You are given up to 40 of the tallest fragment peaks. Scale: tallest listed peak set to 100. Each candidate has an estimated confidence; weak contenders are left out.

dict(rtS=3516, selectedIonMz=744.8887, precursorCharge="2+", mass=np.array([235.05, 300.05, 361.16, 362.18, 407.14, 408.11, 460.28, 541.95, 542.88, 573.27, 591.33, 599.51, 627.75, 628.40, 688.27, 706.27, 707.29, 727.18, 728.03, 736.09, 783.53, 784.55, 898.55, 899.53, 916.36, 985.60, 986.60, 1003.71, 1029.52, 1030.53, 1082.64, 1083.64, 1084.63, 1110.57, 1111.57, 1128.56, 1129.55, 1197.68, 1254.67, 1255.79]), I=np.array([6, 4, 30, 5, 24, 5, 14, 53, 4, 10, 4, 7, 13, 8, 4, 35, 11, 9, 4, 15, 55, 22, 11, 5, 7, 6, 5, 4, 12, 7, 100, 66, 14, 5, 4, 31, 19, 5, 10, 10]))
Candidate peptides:
- SFGDPSDPLLVSVR, 0.99
Modifications: none
Bonds covered: 9 of 13
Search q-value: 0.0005
Precursor neutral mass: 1487.763 Da
Order taken from the database: S1-F2, P8-L9, S12-R14
Identified fragments:
| m/z | ion |
|---|---|
| 1082.64 | y10 |
| 1083.64 | y10 iso1 |
| 783.53 | y7 |
| 541.95 | y10^2 |
| 706.27 | b7 |
| 1128.56 | b11 |
| 361.16 | y3 |
| 407.14 | b4 |
| 784.55 | y7 iso1 |
| 1129.55 | b11 iso1 |
| 736.09 | p-H2O^2 |
| 460.28 | y4 |
| 627.75 | y12^2 |
| 1029.52 | b10 |
| 898.55 | y8 |
| 707.29 | b7 iso1 |
| 573.27 | b6-H2O or y5 |
| 1254.67 | y12 |
| 599.51 | y11^2 |
| 916.36 | b9 |
| 1030.53 | b10 iso1 |
| 235.05 | b2 |
| 985.60 | y9 |
| 899.53 | y8 iso1 |
| 1197.68 | y11 |
| 1110.57 | b11-H2O |
| 408.11 | b4 iso1 |
| 362.18 | y3 iso1 |
| 688.27 | b7-H2O |
| 591.33 | b6 |

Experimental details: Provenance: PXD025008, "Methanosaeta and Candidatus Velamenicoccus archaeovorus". Recorded for this sample: run type: fraction series; organism: Methanosaeta and Candidatus Velamenicoccus archaeovorus (enrichment culture); material: cells; medium: methanogenic medium with limonene as carbon source; fraction: gel slice 02. Cleaved with trypsin. Instrument used: LTQ Orbitrap Velos. Fragmentation used: CID. Fragment tolerance: 0.5 m/z.